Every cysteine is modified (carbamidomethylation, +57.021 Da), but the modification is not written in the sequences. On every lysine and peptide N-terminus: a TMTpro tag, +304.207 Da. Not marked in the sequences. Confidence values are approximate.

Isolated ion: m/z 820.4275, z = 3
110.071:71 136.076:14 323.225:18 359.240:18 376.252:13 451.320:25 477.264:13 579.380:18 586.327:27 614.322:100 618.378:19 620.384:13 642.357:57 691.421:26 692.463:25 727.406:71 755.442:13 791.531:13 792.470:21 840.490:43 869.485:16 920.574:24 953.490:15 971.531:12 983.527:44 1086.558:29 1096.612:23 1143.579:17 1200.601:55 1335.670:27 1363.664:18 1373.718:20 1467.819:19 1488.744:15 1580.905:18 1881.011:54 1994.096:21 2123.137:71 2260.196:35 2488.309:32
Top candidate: DGHLLMDGGYINNLPADIAR (prob. 99%)
Modifications: only the fixed ones; Chemical formula: C101[13C]7H172N28[15N]2O33S; Error: +0.3 ppm; Share of listed intensity explained: 59%; Cleavages seen: 14 of 19; Measured neutral mass: 2458.261 Da
Assigned peaks:
110.071 71 imm. H
136.076 14 imm. Y
323.225 18 unknown
359.240 18 y3
376.252 13 unknown
451.320 25 unknown
477.264 13 b2
579.380 18 unknown
586.327 27 a3
614.322 100 b3
618.378 19 unknown
620.384 13 unknown
642.357 57 y6
691.421 26 unknown
692.463 25 unknown
727.406 71 b4
755.442 13 y7
791.531 13 unknown
792.470 21 unknown
840.490 43 b5
869.485 16 y8
920.574 24 unknown
953.490 15 unknown
971.531 12 b6
983.527 44 y9
1086.558 29 b7
1096.612 23 y10
1143.579 17 b8
1200.601 55 b9
1335.670 27 a10
1363.664 18 b10
1373.718 20 y13
1467.819 19 unknown
1488.744 15 y14
1580.905 18 unknown
1881.011 54 unknown
1994.096 21 unknown
2123.137 71 unknown
2260.196 35 unknown
2488.309 32 unknown

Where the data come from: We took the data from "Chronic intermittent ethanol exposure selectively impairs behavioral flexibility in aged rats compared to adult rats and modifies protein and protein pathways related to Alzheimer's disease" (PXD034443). In terms of species, the sample is from Rattus norvegicus. Experimental condition: material: hippocampus; time: young adult (8 weeks old at start); tmt mix: ethanol gavage and water gavage rats; fraction: 22. Digestion protease: trypsin. These spectra were measured on Q Exactive HF.